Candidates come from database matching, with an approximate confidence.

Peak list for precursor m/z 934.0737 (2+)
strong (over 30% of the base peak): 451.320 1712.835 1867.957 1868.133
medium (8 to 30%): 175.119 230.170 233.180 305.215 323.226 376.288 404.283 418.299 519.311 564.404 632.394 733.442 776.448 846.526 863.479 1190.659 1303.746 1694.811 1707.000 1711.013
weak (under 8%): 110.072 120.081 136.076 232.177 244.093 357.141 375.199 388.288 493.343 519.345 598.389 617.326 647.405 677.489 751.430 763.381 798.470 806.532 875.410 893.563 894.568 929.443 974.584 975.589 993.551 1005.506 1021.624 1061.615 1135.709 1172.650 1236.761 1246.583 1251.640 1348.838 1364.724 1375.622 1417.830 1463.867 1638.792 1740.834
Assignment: [TMTpro]-VDLTLQSEILK[TMTpro] [99%]
Modifications: a TMTpro tag on the N-terminus and a TMTpro tag on K11 | Elemental formula: C72[13C]14H149N15[15N]4O25 | Share of listed intensity explained: 31% | Bonds covered: 10 of 10 | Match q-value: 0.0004 | Organism: Python bivittatus | Order not fixed by the main ion series: none
Peaks accounted for:
y1 451.320
y2 564.404
y3 677.489
y4 806.532
y5 893.563
y6 1021.624
y9 1348.838
y10 1463.867
b1 404.283
b2 519.311
b3 632.394
b4 733.442
b5 846.526
b6 974.584
b7 1061.615
b8 1190.659
b9 1303.746
b8-18 1172.650
a1 376.288
whole tag 305.215
y5 isotope 894.568

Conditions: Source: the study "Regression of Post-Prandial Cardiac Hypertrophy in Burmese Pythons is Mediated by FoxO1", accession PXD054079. Species sampled: Python bivittatus. The sample: material: heart ventricle tissue; mixed: pooled feeding timepoints (TMT multiplex). Peptides were generated by digestion with trypsin. Instrument: Q Exactive HF-X. Multiply charged fragments may be listed at their singly charged m/z, since the data were charge-deconvoluted.